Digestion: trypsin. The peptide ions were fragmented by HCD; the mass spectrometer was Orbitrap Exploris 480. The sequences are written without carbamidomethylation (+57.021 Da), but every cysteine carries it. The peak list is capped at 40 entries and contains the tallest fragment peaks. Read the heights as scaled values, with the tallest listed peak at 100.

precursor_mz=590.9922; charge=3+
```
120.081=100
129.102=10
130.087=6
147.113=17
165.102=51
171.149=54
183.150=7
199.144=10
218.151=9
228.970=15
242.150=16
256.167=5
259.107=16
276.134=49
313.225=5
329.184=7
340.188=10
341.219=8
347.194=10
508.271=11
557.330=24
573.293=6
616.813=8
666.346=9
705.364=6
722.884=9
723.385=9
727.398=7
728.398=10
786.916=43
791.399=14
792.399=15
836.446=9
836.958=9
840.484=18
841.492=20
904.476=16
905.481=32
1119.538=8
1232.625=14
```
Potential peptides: {"VVGALVIVDREEGASEK": 0.99}
Elemental formula: C76H131N21O27 | Calculated mass: 1769.9523 Da | Matched intensity: 33% | Backbone bonds with an ion: 8 of 16 | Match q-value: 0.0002 | Stretches of unproven order: V8-E16
Assignments: 147.113 = y1; 1119.538 = y10; 1232.625 = y11; 616.813 = y11^2+; 666.346 = y12^2+; 722.884 = y13^2+; 786.916 = y15^2+; 836.446 = y16^2+; 199.144 = b2; 256.167 = b3; 129.102 = y1-H2O; 130.087 = y1-NH3; 171.149 = a2; 242.150 = internal-GAL; 341.219 = internal-VGAL; 723.385 = y13^2+ 13C